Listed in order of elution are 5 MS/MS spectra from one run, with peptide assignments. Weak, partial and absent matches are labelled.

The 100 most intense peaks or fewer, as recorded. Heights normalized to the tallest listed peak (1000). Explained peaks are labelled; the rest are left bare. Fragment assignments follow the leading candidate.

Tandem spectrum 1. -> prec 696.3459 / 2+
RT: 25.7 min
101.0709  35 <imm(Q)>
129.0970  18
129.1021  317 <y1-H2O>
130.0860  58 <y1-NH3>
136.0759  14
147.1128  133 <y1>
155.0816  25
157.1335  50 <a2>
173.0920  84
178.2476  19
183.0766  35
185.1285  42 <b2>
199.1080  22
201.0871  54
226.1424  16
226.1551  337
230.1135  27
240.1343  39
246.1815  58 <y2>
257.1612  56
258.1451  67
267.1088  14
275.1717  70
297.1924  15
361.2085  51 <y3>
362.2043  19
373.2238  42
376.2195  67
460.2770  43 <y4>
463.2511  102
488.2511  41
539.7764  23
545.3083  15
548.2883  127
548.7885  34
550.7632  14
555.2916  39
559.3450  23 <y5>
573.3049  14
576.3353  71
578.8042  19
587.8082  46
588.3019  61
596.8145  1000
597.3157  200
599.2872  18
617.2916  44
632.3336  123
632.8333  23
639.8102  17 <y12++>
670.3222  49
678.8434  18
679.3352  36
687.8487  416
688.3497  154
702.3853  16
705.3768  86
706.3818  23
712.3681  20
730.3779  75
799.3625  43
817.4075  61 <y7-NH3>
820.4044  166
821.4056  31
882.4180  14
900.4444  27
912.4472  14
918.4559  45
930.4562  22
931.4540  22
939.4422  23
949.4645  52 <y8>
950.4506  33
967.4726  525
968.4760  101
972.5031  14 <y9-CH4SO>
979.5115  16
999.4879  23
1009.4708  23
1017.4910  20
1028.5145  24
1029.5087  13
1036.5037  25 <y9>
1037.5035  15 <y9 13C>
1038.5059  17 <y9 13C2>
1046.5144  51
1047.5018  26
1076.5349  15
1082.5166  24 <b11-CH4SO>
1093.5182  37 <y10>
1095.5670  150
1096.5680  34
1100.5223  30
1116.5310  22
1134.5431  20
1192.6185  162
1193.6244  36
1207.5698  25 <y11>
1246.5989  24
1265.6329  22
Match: LANGSN[Deamidated]QM[Oxidation]VVDVK
Confidence: 75%
Other candidates: LANGSNQ[Deamidated]M[Oxidation]VVDVK - 15%

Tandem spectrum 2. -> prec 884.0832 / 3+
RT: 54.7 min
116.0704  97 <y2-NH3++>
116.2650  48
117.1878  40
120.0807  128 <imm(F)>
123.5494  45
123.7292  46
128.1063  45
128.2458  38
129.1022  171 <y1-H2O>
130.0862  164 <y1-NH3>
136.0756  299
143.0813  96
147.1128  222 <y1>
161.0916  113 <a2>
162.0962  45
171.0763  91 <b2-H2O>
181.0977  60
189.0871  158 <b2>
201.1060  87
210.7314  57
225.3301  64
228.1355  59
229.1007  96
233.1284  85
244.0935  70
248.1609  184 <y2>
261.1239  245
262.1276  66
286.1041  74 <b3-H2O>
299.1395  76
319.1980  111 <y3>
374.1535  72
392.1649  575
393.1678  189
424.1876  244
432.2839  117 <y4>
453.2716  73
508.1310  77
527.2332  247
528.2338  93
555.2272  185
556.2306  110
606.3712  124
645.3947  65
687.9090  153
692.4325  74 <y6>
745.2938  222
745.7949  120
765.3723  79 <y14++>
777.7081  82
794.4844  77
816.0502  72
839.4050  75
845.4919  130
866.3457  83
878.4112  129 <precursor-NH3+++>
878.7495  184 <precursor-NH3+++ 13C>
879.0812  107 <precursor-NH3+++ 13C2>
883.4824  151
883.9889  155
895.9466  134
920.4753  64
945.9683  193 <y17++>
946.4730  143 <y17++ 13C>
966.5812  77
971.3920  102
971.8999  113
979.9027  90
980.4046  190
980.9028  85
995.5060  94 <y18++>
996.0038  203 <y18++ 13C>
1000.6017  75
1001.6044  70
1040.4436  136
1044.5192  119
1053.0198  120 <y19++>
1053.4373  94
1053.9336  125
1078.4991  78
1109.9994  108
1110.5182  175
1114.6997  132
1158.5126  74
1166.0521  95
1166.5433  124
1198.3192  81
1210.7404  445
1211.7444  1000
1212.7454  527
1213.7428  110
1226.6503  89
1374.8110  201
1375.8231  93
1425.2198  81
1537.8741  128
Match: STDQNDVTLFSGADQNLNFILATK with a calcium ion in place of two protons (+37.947 Da); the site is not settled
Confidence: 40%

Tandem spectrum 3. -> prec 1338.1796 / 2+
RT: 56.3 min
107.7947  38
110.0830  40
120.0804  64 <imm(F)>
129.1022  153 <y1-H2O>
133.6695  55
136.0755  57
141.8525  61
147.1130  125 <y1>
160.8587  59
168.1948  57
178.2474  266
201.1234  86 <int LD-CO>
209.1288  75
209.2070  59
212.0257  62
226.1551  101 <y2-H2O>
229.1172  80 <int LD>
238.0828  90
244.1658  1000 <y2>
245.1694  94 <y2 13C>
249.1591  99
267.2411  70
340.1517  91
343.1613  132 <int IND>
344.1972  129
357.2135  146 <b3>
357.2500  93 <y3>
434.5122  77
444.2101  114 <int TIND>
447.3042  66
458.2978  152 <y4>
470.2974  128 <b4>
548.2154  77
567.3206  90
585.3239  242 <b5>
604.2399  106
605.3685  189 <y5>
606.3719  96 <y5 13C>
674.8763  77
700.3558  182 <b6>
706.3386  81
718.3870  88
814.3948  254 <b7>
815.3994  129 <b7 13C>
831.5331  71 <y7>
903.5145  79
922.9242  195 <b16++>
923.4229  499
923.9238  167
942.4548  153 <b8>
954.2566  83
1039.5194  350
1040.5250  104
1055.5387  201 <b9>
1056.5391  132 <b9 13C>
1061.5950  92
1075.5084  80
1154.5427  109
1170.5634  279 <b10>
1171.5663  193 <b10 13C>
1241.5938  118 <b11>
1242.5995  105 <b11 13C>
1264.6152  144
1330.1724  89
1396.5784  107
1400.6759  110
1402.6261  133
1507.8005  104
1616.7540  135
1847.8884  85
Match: KLDLDN[Deamidated]NQLDAC[Carbamidomethyl]TINDILFTIPK
Confidence: 75%
Other candidates: KLDLDNN[Deamidated]QLDAC[Carbamidomethyl]TINDILFTIPK - 20%

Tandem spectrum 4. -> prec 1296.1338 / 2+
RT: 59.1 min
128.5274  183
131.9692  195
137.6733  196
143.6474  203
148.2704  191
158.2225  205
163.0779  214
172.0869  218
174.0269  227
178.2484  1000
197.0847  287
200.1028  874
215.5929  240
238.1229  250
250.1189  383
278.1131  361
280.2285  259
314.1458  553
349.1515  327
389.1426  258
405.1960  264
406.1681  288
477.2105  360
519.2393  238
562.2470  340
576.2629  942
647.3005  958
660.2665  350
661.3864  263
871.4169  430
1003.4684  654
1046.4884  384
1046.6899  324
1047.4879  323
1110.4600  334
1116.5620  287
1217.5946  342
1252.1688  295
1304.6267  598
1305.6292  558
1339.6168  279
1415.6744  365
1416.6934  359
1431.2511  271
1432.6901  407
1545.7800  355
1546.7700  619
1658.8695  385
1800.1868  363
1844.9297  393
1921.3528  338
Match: not identified

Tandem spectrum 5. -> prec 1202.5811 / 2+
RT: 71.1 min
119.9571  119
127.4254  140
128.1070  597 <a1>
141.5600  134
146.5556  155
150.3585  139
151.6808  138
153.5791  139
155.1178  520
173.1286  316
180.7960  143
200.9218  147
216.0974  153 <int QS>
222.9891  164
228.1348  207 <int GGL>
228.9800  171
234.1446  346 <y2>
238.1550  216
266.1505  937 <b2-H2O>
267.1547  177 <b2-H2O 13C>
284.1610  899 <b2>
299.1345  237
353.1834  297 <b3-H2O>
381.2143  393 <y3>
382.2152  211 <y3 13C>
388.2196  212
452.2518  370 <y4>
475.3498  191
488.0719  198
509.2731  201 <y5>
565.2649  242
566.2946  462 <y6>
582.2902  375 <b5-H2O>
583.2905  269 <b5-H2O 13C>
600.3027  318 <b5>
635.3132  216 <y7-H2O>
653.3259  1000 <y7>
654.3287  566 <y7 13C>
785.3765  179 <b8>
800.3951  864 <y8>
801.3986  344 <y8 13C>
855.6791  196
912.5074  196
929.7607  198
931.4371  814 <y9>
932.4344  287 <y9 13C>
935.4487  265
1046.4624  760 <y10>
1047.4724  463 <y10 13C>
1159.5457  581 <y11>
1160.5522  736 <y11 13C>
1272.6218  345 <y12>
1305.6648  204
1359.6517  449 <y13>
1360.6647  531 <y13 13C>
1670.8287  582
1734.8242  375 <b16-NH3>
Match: [Acetyl]-LQSQTAGGLM[Oxidation]SLLDMFSGGAFSK
Confidence: 85%
Calculated monoisotopic mass: 2403.1450 Da; Error: +1.1 ppm; From protein: Protein translocase subunit SecY (secY, A0A0H5B617); Position in protein: 50-72

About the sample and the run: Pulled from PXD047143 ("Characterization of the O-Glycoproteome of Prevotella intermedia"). Species of origin: Prevotella intermedia ATCC 25611 = DSM 20706. Enzyme: trypsin. The instrument in this experiment was Orbitrap Fusion Lumos.